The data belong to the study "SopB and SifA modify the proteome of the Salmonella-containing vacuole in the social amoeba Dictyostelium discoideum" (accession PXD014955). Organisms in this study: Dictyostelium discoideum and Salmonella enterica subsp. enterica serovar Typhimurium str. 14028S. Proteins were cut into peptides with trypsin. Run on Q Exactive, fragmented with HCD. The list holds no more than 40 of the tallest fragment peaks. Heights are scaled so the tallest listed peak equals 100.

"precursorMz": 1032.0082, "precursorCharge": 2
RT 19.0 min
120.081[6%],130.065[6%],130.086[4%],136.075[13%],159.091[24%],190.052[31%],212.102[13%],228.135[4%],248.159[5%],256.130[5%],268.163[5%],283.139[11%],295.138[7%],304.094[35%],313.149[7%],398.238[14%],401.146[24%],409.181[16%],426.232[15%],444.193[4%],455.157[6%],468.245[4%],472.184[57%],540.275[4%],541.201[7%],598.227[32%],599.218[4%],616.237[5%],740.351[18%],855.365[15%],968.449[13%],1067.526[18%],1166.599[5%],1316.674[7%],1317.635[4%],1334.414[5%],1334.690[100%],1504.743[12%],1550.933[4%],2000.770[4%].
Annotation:
248.159,y2 +TK
468.245,y4 +GY
740.351,y7 +NGT
1067.526,y10 +VID
1166.599,y11 +V
1334.690,y13 +PA
190.052,b1 +[+42.0106]-M[+15.9949]
304.094,b2 +N
401.146,b3 +P
472.184,b4 +A
616.237,b6 +SG
130.086,y1-NH3
1316.674,y13-H2O
455.157,b4-NH3
541.201,b5-H2O
598.227,b6-H2O
212.102,int NP
256.130,int PAS
268.163,int GLP
283.139,int NPA
313.149,int PASG
426.232,int PASGL
136.075,imm Y
ID: [+42.0106]-M[+15.9949]NPASGLPAVVIDNGTGYTK (confident)
Theoretical neutral mass: 2062.0041 Da | Matched intensity: 74% | Bond coverage: 11 of 19 | Source protein: Actin-related protein 3 (arpC, P42528) | Position in protein: 1-20 | Organism: Dictyostelium discoideum | Residues the ladder does not order: S5-G6, P8-A9, V11-D13, N14-T16, G17-Y18, T19-K20